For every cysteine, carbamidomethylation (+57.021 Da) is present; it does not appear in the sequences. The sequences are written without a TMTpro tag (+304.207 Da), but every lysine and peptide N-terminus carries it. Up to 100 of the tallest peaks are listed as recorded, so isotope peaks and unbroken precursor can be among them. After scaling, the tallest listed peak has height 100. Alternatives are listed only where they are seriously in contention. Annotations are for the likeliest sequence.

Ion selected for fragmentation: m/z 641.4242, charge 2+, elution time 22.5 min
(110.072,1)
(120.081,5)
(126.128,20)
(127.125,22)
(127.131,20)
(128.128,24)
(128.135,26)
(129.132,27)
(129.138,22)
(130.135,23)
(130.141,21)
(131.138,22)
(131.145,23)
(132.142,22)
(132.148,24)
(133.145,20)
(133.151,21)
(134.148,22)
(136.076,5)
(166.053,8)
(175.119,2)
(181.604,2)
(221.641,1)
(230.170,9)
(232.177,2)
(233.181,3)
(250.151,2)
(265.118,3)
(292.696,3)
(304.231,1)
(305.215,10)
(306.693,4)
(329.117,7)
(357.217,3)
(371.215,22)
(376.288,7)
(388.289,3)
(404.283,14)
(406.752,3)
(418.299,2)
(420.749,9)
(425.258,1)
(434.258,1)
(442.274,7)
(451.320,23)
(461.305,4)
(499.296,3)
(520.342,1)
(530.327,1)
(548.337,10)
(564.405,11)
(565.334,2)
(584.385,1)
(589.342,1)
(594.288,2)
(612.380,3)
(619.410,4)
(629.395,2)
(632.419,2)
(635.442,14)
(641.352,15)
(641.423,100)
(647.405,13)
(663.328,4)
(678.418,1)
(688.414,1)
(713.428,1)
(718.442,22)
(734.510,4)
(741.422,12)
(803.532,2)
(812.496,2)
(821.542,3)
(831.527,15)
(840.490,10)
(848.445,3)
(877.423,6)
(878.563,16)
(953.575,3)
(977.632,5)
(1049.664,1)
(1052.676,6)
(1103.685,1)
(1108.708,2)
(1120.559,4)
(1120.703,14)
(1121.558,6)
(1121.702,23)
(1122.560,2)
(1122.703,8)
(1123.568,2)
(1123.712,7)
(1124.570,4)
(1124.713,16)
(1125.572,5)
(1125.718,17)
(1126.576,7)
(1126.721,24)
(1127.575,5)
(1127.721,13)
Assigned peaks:
reporter ion 126.128
reporter ion 127.125
reporter ion 127.131
reporter ion 128.128
reporter ion 128.135
reporter ion 129.132
reporter ion 129.138
reporter ion 130.135
reporter ion 130.141
reporter ion 131.138
reporter ion 131.145
reporter ion 132.142
reporter ion 132.148
reporter ion 133.145
reporter ion 133.151
reporter ion 134.148
tag ion 305.215
a1+ 376.288
b1+ 404.283
y1+ 451.320
b2+ 461.305
a3+ 520.342
b3-H2O+ 530.327
b3+ 548.337
y2+ 564.405
a4+ 619.410
b4-H2O+ 629.395
precursor-H2O++ 632.419
y3+ 635.442
precursor++ 641.423
b4+ 647.405
b5+ 718.442
y4+ 734.510
y5-H2O+ 803.532
y5+ 821.542
b6+ 831.527
y6+ 878.563
Best candidate: VGSVAIK (almost certain)
Modifications: only the fixed ones
Monoisotopic mass: 1280.8313 Da
Explained intensity: 64%
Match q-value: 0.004
Protein's organism: Mus musculus
Observed mass: 1280.834 Da

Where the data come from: Sample source (organism): Mus musculus. The sample: multiplex: pooled TMTpro-16plex channels of mixed experimental conditions. Enzyme used for proteolysis: trypsin. Instrument: Orbitrap Eclipse, HCD.